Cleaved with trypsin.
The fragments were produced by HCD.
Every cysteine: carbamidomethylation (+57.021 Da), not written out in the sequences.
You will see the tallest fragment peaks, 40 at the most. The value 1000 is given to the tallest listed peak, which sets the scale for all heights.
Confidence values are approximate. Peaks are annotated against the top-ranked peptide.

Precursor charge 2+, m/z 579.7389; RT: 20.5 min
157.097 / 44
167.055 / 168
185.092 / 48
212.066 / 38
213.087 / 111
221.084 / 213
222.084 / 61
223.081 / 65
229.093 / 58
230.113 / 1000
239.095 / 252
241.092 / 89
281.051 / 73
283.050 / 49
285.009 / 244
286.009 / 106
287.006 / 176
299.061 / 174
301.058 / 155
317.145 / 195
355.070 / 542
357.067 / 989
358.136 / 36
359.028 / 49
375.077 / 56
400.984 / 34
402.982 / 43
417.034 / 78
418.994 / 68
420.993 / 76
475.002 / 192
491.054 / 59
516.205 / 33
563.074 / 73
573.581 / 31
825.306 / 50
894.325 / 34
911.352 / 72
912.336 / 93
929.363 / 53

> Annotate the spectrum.
y2 +PN at 230.113, y3 +S at 317.145, b2 +NN at 229.093, b3 +E at 358.136, b5 +GT at 516.205, b8 +YYS at 929.363, y2-NH3 at 213.087, b2-NH3 at 212.066, b7-NH3 at 825.306, b8-H2O at 911.352, b8-NH3 at 912.336

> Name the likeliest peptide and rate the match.
NNEGTYYSPN
Match confidence: confident, 99%